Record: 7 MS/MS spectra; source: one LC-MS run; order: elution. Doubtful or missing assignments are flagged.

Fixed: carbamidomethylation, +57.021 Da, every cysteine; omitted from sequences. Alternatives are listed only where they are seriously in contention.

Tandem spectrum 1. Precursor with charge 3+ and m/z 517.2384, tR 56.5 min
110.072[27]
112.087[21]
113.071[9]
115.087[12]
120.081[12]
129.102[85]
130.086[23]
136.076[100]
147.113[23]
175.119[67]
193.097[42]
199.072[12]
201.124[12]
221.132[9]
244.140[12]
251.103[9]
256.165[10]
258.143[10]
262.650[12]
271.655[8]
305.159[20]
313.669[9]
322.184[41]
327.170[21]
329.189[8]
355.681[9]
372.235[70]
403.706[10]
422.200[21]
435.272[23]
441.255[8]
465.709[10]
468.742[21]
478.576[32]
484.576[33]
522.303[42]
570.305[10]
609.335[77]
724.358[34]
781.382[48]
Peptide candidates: {"RSKS[Phospho]ETGDSSIFR": 0.90}
Modified residues: phosphorylation on S4 | Share of listed intensity explained: 53% | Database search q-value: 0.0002 | Protein match: Signal-induced proliferation-associated 1-like protein 1 (SIPA1L1, O43166) | Residues the ladder does not order: R1-S2, S4-T6
Peak annotations:
175.119  y1
322.184  y2
435.272  y3
522.303  y4
609.335  y5
724.358  y6
781.382  y7
244.140  b2
372.235  b3
305.159  y2-NH3
441.255  b4-H3PO4
221.132  b4-H3PO4^2+
570.305  b5-H3PO4
422.200  b8-H3PO4^2+
484.576  p-H3PO4^3+
201.124  SI internal
112.087  imm. R-NH3
120.081  imm. F

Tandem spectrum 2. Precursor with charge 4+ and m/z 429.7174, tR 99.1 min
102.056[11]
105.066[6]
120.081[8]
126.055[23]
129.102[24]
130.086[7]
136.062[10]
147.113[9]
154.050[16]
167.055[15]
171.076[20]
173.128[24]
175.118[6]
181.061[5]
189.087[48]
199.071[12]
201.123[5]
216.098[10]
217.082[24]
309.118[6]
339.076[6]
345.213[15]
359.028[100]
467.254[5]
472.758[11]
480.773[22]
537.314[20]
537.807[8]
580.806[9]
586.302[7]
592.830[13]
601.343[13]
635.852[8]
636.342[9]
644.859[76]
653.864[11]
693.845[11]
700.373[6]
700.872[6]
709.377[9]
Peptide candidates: {"LSESQLSFRRS[Phospho]PTK": 0.75, "LSESQLS[Phospho]FRRSPTK": 0.25}
Protein match: RNA-binding protein 14 (RBM14, Q96PK6)
Peak annotations for the leading candidate:
147.113  y1
345.213  y3
586.302  y9^2+
693.845  y11^2+
201.123  b2
129.102  y1-H2O
130.086  y1-NH3
480.773  y8-H3PO4^2+
537.314  y9-H3PO4^2+
601.343  y10-H3PO4^2+
644.859  y11-H3PO4^2+
709.377  y12-H3PO4^2+
173.128  a2
102.056  imm. E
120.081  imm. F

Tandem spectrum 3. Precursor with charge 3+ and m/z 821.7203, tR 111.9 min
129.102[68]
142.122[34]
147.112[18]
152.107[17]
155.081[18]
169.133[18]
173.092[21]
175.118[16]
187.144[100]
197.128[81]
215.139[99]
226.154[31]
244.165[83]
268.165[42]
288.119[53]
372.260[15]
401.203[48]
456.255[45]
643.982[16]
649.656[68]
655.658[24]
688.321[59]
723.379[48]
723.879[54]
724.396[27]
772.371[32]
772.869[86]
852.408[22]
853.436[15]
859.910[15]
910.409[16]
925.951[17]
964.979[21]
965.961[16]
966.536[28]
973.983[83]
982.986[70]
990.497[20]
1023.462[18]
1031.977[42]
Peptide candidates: {"LTADPGGSSETSS[Phospho]QVLENHTKPK": 0.30, "LTADPGGSSETS[Phospho]SQVLENHTKPK": 0.20, "LTADPGGSS[Phospho]ETSSQVLENHTKPK": 0.10, "LTADPGGSSET[Phospho]SSQVLENHTKPK": 0.10}
Peak annotations for the leading candidate:
147.112  y1
244.165  y2
372.260  y3
966.536  y8
1031.977  y19^2+
215.139  b2
401.203  b4
129.102  y1-H2O
226.154  y2-H2O
982.986  y19-H3PO4^2+
1023.462  y19-NH3^2+
197.128  b2-H2O
268.165  b3-H2O
187.144  a2
155.081  PG internal
173.092  TA internal
288.119  TAD internal

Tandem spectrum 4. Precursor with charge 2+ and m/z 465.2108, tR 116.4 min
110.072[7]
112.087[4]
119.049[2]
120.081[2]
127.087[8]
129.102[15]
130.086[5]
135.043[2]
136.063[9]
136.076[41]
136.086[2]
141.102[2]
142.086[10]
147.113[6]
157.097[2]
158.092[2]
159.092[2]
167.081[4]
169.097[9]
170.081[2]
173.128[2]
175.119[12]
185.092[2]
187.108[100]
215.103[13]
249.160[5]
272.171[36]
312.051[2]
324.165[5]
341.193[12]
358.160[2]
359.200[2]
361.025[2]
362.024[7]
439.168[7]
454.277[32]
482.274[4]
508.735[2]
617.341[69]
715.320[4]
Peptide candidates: {"DVYLS[Phospho]PR": 0.99}
Modified residues: phosphorylation on S5 | Share of listed intensity explained: 73% | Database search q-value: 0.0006 | Residues the ladder does not order: D1-V2, Y3-L4
Peak annotations:
175.119  y1
272.171  y2
439.168  y3
715.320  y5
358.160  y5^2+
215.103  b2
158.092  y1-NH3
341.193  y3-H3PO4
454.277  y4-H3PO4
617.341  y5-H3PO4
187.108  a2
112.087  imm. R-NH3
136.076  imm. Y

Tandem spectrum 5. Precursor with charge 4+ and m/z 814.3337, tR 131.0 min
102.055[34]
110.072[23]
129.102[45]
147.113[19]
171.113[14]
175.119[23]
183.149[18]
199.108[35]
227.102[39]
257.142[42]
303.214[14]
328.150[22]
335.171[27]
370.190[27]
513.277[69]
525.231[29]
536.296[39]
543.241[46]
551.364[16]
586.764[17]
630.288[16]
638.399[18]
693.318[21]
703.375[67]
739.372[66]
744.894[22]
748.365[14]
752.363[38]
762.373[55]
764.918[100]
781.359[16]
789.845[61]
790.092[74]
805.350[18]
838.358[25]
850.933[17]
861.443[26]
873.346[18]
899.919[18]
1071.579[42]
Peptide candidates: {"RLPALSHS[Phospho]EGEEDEDEEEDEGKGWSSEK": 0.50, "RLPALS[Phospho]HSEGEEDEDEEEDEGKGWSSEK": 0.05}
Peak annotations for the leading candidate:
147.113  y1
693.318  y6
551.364  b5
638.399  b6
873.346  b15^2+
129.102  y1-H2O
175.119  b3-H2O^2+
789.845  p-H3PO4^4+
102.055  imm. E
110.072  imm. H
790.092  p-H3PO4^4+ isotope

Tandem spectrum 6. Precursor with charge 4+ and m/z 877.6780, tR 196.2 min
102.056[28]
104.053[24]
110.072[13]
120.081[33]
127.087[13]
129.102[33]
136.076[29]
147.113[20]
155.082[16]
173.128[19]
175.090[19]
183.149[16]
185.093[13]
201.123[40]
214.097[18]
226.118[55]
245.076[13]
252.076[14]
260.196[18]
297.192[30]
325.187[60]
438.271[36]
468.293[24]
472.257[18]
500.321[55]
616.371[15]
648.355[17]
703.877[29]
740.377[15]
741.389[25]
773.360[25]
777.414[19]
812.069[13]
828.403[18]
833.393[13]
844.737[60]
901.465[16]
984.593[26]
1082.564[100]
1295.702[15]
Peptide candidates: {"KEELGASSPSYGPPNLGFVDS[Phospho]PSSGTHLGGLELK": 0.30, "KEELGASS[Phospho]PSYGPPNLGFVDSPSSGTHLGGLELK": 0.10, "KEELGASSPSY[Phospho]GPPNLGFVDSPSSGTHLGGLELK": 0.10}
Peak annotations for the leading candidate:
147.113  y1
260.196  y2
616.371  y6
1295.702  y13
648.355  y13^2+
129.102  y1-H2O
740.377  y15-H3PO4^2+
185.093  b3-H2O^2+
102.056  imm. E
110.072  imm. H
120.081  imm. F
136.076  imm. Y

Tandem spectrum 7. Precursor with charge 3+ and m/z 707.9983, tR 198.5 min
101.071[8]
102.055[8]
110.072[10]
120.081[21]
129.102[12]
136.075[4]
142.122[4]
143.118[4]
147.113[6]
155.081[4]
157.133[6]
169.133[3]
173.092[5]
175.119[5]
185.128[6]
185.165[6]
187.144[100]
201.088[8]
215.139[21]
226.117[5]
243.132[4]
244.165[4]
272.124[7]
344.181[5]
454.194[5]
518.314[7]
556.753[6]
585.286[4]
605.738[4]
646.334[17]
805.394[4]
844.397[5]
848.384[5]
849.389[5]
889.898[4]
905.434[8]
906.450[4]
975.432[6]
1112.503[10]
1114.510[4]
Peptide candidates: {"TIEAAEALLHMES[Phospho]PTCLR": 0.90}
Modified residues: phosphorylation on S13 | Share of listed intensity explained: 69% | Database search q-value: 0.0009 | Protein match: ETS-related transcription factor Elf-2 (ELF2, Q15723) | Residues the ladder does not order: T1-I2, A4-L9, H10-S13, P14-L17
Peak annotations:
175.119  y1
646.334  y5
605.738  y9^2+
889.898  y15^2+
215.139  b2
344.181  b3
844.397  y7-H3PO4
975.432  y8-H3PO4
1112.503  y9-H3PO4
556.753  y9-H3PO4^2+
805.394  y14-H3PO4^2+
905.434  y16-H3PO4^2+
187.144  a2
157.133  AL-CO internal
173.092  EA-CO internal
185.128  AL internal
201.088  EA internal
243.132  IE internal
272.124  EAA internal
102.055  imm. E
110.072  imm. H

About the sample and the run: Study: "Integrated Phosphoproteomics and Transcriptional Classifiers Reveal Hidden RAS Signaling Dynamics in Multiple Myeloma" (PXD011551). The origin of the sample is Homo sapiens. Sample details: health: multiple myeloma; strain: AMO-1; extract: phosphopeptide enrichment (Fe3+-IMAC). The sample was digested using trypsin. The spectra come from Q Exactive Plus, and fragmentation was by HCD.